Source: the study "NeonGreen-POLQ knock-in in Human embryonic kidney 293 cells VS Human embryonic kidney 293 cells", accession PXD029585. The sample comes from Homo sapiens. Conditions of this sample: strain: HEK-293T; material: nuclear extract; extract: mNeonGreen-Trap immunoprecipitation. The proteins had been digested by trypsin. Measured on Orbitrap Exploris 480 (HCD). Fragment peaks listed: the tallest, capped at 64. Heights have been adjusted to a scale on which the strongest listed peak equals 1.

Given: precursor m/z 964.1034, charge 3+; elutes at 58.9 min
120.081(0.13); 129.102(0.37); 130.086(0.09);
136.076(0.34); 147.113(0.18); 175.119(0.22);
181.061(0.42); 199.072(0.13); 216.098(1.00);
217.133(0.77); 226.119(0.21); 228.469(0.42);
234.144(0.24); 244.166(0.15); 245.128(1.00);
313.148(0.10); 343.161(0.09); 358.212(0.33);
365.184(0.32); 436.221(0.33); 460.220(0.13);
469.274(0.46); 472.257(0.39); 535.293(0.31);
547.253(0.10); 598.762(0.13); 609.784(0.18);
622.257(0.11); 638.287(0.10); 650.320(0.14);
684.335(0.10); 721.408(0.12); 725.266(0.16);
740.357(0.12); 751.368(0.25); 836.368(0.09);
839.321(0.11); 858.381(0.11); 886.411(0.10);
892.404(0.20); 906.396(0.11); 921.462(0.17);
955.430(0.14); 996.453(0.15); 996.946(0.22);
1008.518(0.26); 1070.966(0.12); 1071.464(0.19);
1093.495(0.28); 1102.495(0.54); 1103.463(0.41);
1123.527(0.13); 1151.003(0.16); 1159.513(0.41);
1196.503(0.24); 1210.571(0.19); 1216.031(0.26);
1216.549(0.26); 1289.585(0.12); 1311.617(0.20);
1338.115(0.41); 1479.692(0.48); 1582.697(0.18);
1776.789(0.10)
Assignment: SQPFINPDSQGHCPATSDSGITDVAMSK 99%
Elemental formula: C120H188N34O45S2; Monoisotopic mass: 2889.2909 Da; Backbone bonds with an ion: 21 of 27; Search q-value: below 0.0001; Source protein: E3 ubiquitin-protein ligase SHPRH (SHPRH, Q149N8); Taxon: Homo sapiens; Observed mass: 2889.288 Da
Assignments: y1 (147.113), y2 (234.144), y3 (365.184), y4 (436.221), y5 (535.293), y6 (650.320), y7 (751.368), y9 (921.462), y10 (1008.518), y11 (1123.527), y12 (1210.571), y13 (1311.617), y15 (1479.692), y15 2+ (740.357), y16 (1582.697), y18 (1776.789), y20 2+ (996.453), y22 2+ (1102.495), y23 2+ (1159.513), y24 2+ (1216.031), y25 2+ (1289.585), y26 2+ (1338.115), y26 3+ (892.404), b2 (216.098), b3 (313.148), b4 (460.220), y1-H2O (129.102), y1-NH3 (130.086), y22-H2O 2+ (1093.495), y23-NH3 2+ (1151.003), b2-NH3 (199.072), internal PF-CO (217.133), internal QP (226.119), internal PF (245.128), internal PFI (358.212), internal PFIN (472.257), internal PDSQGH (622.257), internal PFINPD (684.335), immonium F (120.081)